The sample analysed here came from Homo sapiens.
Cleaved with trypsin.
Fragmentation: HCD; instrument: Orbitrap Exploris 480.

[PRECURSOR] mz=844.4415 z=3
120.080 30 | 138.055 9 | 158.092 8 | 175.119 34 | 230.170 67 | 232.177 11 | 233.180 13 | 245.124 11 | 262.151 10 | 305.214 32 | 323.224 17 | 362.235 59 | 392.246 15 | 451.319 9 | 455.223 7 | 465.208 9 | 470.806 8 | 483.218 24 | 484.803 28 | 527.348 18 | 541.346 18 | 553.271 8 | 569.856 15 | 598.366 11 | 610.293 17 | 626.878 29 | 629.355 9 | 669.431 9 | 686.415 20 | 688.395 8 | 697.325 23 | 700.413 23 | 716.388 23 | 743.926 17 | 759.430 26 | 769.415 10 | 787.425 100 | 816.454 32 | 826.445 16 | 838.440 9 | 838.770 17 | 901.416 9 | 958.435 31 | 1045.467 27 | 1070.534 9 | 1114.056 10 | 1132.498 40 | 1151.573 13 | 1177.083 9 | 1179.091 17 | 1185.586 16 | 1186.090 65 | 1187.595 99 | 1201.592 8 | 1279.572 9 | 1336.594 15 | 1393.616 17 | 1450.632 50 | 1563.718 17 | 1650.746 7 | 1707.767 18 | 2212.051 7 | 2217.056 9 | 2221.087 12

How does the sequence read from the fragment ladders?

In neutral form, the 3+ precursor at m/z 844.4415 has a mass of 2530.303 Da.

y series, C-terminal residue first, counted from water plus a proton (19.018):
y1 175.119: +156.101 = R
y2 262.151: +87.032 = S
y? 553.271: +291.120 = a gap, perhaps Q + Y
y? 610.293: +57.022 = G
y? 697.325: +87.032 = S
y? 901.416: +204.091 = a gap, perhaps F + G
y? 958.435: +57.019 = G
y? 1045.467: +87.032 = S
y? 1132.498: +87.031 = S
y? 1279.572: +147.074 = F
y? 1336.594: +57.022 = G
y? 1393.616: +57.022 = G
y? 1450.632: +57.016 = G
y? 1563.718: +113.086 = L/I
y? 1650.746: +87.028 = S
y? 1707.767: +57.021 = G
Beyond the last y ion, up to the whole peptide (MH+): 823.54 = a gap, perhaps K(+304.21) + S, after taking off the terminal +304.21

What the steps support is [gap 823.54]GSLGGGFSSG[gap 204.091]SG[gap 291.120]SR; they leave the rest open. L = Leu or Ile.

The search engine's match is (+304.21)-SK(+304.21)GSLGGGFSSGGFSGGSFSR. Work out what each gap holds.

823.54 = (+304.21)-SK(+304.21) (calculated 823.541)
204.091 = GF (calculated 204.090)
291.120 = GSF (calculated 291.122)
Peptide mass: 2530.306 Da (calculated).

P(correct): 0.99
Marked peaks: 1450.632 y16, 1132.498 y12, 175.119 y1, 305.214 intact tag, 958.435 y10, 120.080 imm(F), 626.878 b8^2, 484.803 b4^2, 1045.467 y11, 697.325 y7, 700.413 b9^2, 1707.767 y19, 541.346 b5^2, 610.293 y6, 838.770 prec-NH3^3, 1179.091 b20^2, 1393.616 y15, 1563.718 y17, 743.926 b10^2, 1336.594 y14, 569.856 b6^2, 392.246 b1, 245.124 y2-NH3, 598.366 b7^2, 262.151 y2, 838.440 prec-H2O^3, 1070.534 y20^2, 901.416 y9, 1279.572 y13, 158.092 y1-NH3, 553.271 y5, 1650.746 y18